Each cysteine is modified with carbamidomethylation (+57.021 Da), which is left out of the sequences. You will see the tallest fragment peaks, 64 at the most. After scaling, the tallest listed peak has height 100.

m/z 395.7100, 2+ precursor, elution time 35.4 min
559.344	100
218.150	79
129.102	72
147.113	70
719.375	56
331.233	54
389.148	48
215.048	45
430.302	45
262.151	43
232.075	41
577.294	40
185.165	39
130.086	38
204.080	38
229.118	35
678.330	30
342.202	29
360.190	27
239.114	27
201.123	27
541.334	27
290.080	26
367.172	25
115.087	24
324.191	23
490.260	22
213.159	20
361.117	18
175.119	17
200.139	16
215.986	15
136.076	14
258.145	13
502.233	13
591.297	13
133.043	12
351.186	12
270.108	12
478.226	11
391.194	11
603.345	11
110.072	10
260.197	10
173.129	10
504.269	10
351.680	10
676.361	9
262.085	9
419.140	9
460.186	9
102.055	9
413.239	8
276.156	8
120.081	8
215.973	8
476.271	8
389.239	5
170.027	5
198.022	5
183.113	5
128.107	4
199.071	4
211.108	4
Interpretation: ACEVLAK
How sure: 99%
Molecular formula: C33H59N9O11S | Calculated monoisotopic mass: 789.4055 Da | Share of listed intensity explained: 67% | Bond coverage: 6 of 6 | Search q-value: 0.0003 | Source protein: Thiazole synthase (thiG, B9L7B6) | Neutral mass: 789.405 Da
Peak assignments: 102.055 immonium E; 129.102 y1-H2O; 130.086 y1-NH3; 133.043 immonium C(cam); 147.113 y1; 185.165 internal-VL-CO; 200.139 y2-H2O; 201.123 y2-NH3; 204.080 a2; 211.108 internal-EV-H2O; 213.159 internal-VL; 218.150 y2; 229.118 internal-EV; 232.075 b2; 262.085 internal-CE-CO; 290.080 internal-CE; 324.191 internal-EVL-H2O; 331.233 y3; 342.202 internal-EVL; 351.186 y6-H2O(2+); 351.680 y6-NH3(2+); 360.190 y6(2+); 361.117 b3; 389.148 internal-CEV; 413.239 internal-EVLA; 430.302 y4; 460.186 b4; 502.233 internal-CEVL; 541.334 y5-H2O; 559.344 y5; 719.375 y6

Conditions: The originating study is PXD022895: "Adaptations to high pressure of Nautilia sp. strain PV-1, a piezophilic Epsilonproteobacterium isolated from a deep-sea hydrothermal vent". Species sampled: Nautilia sp. PV-1. Recorded for this sample: strain: PV-1; material: cells; genome: NZ_CP026530. Proteins were proteolysed with trypsin. What were the spectra measured on? Q Exactive HF.